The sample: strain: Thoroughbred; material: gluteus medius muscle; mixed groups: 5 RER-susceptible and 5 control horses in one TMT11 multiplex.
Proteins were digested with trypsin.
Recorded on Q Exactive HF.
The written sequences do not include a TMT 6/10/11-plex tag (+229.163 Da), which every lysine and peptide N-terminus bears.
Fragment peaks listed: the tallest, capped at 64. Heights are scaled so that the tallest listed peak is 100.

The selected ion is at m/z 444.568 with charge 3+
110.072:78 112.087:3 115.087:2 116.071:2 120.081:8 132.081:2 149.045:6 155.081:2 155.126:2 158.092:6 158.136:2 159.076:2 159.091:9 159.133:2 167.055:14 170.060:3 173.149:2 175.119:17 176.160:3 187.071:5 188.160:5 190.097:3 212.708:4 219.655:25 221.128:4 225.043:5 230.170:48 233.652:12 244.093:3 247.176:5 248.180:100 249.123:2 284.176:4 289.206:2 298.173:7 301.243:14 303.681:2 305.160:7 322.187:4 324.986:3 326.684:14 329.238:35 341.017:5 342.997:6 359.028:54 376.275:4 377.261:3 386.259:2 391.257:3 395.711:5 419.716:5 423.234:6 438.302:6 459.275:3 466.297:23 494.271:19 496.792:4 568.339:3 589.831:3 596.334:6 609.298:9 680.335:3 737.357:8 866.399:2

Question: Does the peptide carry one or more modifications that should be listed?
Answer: No modification to report.

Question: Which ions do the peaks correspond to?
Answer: {"175.119": "y1 +R", "322.187": "y2 +F", "423.234": "y3 +T", "494.271": "y4 +A", "609.298": "y5 +D", "680.335": "y6 +A", "737.357": "y7 +G", "866.399": "y8 +E", "329.238": "b1 +V", "466.297": "b2 +H", "233.652": "b2²⁺", "298.173": "b3²⁺ +E", "326.684": "b4²⁺ +G", "419.716": "b6²⁺ +AD", "158.092": "y1-NH3", "305.160": "y2-NH3", "301.243": "a1", "438.302": "a2", "159.076": "int(EG-CO)", "187.071": "int(EG)", "221.128": "int(TF-CO)", "244.093": "int(GAD)", "249.123": "int(TF)", "110.072": "immonium H", "112.087": "immonium R-NH3", "120.081": "immonium F", "230.170": "intact tag"}

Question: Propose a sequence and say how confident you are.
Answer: VHEGADATFR
Estimated confidence: 99%

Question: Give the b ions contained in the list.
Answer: b1, b2, b3, b4 and b6.